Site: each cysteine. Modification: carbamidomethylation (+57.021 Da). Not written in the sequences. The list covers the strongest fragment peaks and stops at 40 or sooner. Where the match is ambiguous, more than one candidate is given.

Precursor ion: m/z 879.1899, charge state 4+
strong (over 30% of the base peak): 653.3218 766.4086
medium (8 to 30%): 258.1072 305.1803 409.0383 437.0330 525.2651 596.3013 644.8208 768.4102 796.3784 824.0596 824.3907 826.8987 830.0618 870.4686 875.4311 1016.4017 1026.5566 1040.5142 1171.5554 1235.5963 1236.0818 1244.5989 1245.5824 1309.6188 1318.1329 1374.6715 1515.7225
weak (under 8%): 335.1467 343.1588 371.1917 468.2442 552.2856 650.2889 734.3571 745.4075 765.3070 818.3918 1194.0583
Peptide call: STSIKLDKNDADFVDVIHSDADTFLLGAGYGTK (fairly high)
Formula: C155H241N39O54
Calculated mass: 3512.7311 Da
Error: -0.2 ppm
Cleavages seen: 14 of 32
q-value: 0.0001
Source protein: Lipase domain-containing protein (TRIADDRAFT_57870, B3S1S7)
Residues: 177-209
Measured neutral mass: 3512.730 Da
Fragment matches:
653.3218: y7
766.4086: y8
525.2651: y5
1318.1329: b24++
596.3013: y6
1236.0818: b23-NH3++
305.1803: y3
1309.6188: b24-NH3++
258.1072: b3-H2O
644.8208: b12++
1235.5963: b23-H2O++
830.0618: b23+++
1515.7225: y15
796.3784: b22+++
1244.5989: b23++
1026.5566: y10
1374.6715: b25++
826.8987: y16++
371.1917: b4-H2O
468.2442: y4
1194.0583: b22++
745.4075: b7
818.3918: y16-NH3++
734.3571: b20+++

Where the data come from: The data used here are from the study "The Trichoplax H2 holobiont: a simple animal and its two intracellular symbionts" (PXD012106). Sample source (organism): Trichoplax sp. H2. Sample details: material: whole animals. The digest was prepared with trypsin. Setup: Q Exactive, HCD.